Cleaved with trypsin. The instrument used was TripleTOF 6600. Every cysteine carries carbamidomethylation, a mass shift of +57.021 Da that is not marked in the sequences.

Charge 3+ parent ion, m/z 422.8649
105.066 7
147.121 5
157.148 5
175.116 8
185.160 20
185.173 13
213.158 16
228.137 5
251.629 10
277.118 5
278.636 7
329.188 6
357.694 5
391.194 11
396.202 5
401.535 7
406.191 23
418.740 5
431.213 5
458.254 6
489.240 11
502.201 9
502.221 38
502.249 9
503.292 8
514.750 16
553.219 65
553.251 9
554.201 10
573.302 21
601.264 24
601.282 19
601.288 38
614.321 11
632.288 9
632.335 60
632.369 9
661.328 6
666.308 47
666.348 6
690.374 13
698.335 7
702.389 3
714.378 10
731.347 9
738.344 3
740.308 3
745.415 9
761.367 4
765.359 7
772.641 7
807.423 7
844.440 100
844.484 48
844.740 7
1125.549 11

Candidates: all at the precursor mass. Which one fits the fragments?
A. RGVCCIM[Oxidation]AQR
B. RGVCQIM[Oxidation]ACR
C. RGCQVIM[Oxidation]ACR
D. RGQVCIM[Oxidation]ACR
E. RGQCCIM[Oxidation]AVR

C, namely RGCQVIM[Oxidation]ACR. Number of matched b and y ions: 1 for A, 9 for B, 11 for C, 9 for D and 3 for E.

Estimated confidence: confident, 99%
Assignments: 553.219 = y4; 666.308 = y5; 502.221 = b4; 601.288 = b5; 406.191 = y3; 573.302 = a5; 714.378 = b6; 175.116 = y1; 401.535 = prec-CH4SO^3; 765.359 = y6; 431.213 = b7^2; 277.118 = y4^2; 357.694 = b6^2